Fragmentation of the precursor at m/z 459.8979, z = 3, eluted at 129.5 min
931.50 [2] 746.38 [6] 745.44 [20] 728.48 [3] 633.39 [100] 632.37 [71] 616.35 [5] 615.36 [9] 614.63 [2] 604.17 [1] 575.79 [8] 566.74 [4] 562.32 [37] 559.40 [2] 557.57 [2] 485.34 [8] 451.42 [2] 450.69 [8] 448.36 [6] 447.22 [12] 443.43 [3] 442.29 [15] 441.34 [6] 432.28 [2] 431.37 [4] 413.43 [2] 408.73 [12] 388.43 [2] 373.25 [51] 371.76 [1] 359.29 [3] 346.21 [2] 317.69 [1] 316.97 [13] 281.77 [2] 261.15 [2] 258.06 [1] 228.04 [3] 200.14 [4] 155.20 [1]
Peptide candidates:
  [Carbamidomethyl]-GIEQFLADWNK (likely, 75%)
  anything else (long shot, 25%)
Measured neutral mass: 1376.672 Da
Marked peaks: a2 (200.14); b2 (228.04); y4(2+) (281.77); b5(2+) (316.97); b6(2+) (373.25); b7(2+) (408.73); y3 (447.22); b4 (485.34); y4 (562.32); y9-18(2+) (566.74); y9(2+) (575.79); y5-18 or b5-17 (615.36); b5 or y10(2+) (632.37); y5 (633.39); b6 (745.44); b8 (931.50)

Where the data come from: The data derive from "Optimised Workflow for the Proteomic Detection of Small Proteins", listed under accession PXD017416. In terms of species, the sample is from Bacillus subtilis subsp. subtilis str. 168. Experimental condition: strain: 168 trp+; material: cells; extract: trypsin digest; method: LTQ Orbitrap Elite, CID. Protease: trypsin. Fragmentation used: CID. Fragment tolerance: 0.5 m/z.